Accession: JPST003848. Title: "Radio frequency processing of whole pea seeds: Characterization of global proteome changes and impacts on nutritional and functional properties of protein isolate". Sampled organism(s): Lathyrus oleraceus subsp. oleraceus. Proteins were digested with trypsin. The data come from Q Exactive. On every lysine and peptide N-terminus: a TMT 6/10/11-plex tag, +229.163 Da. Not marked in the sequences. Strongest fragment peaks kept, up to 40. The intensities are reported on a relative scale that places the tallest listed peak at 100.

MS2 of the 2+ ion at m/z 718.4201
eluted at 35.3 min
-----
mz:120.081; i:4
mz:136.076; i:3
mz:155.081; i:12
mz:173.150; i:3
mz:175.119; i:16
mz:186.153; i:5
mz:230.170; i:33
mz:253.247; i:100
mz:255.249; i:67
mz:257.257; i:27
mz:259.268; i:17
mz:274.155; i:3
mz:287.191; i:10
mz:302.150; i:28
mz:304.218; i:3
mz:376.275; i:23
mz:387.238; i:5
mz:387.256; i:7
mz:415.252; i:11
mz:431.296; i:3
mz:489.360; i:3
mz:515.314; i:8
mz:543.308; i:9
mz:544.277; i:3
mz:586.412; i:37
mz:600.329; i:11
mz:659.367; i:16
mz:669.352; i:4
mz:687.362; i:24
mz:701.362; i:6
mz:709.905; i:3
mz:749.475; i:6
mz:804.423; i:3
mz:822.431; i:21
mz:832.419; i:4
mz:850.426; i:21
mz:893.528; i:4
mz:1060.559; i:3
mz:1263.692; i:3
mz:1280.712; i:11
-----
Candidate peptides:
- GQQGSYPIK, firm, 99%
Modifications: only the fixed ones
Mass error: +1.4 ppm
Explained intensity: 45%
Cleavages seen: 8 of 8
Observed mass: 1434.826 Da
Identified fragments: 376.275 [y1], 489.360 [y2], 586.412 [y3], 749.475 [y4], 893.528 [y6], 287.191 [b1], 415.252 [b2], 543.308 [b3], 600.329 [b4], 687.362 [b5], 850.426 [b6], 1060.559 [b8], 669.352 [b5-H2O], 832.419 [b6-H2O], 387.256 [a2], 515.314 [a3], 659.367 [a5], 822.431 [a6], 709.905 [p-NH3++], 136.076 [immonium Y], 230.170 [cleaved tag]